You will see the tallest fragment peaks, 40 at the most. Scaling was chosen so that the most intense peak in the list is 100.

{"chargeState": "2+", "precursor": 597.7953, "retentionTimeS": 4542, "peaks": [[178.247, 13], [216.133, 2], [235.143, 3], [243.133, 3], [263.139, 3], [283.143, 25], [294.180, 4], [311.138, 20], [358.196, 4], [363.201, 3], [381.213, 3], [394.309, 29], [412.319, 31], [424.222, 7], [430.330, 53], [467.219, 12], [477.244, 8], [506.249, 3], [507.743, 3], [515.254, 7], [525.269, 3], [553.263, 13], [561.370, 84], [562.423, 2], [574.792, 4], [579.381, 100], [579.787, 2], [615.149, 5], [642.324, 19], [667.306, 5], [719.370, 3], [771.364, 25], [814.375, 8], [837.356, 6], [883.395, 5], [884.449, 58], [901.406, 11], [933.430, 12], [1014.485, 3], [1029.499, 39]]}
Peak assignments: 294.180 is y2 | 381.213 is y3 | 642.324 is y6 | 771.364 is y7 | 884.449 is y8 | 311.138 is b2 | 424.222 is b3 | 553.263 is b4 | 667.306 is b6 | 814.375 is b7 | 901.406 is b8 | 1029.499 is b9 | 515.254 is b9++ | 363.201 is y3-H2O | 883.395 is b8-H2O | 506.249 is b9-H2O++ | 283.143 is a2 | 525.269 is a4
Assignment: FYLEGGFSKF
Estimated confidence: very high
Mods: none
Elemental formula: C60H79N11O15
Precursor mass error: +0.3 ppm
Matched intensity: 40%
Cleavages seen: 7 of 9
Stretches of unproven order: F1-Y2

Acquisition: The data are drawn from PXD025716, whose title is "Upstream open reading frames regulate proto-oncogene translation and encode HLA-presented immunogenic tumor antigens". Source organism: Homo sapiens. Recorded for this sample: material: CD34-enriched hematopoietic progenitor cells from mobilized blood; clinical group: benign (no hematological malignancy); extract: HLA class I peptides (W6/32 immunoaffinity); method: nano-LC-MS/MS, Orbitrap Fusion Lumos, CID, positive. The workflow contained no protease digestion step. Fragmentation mode: CID.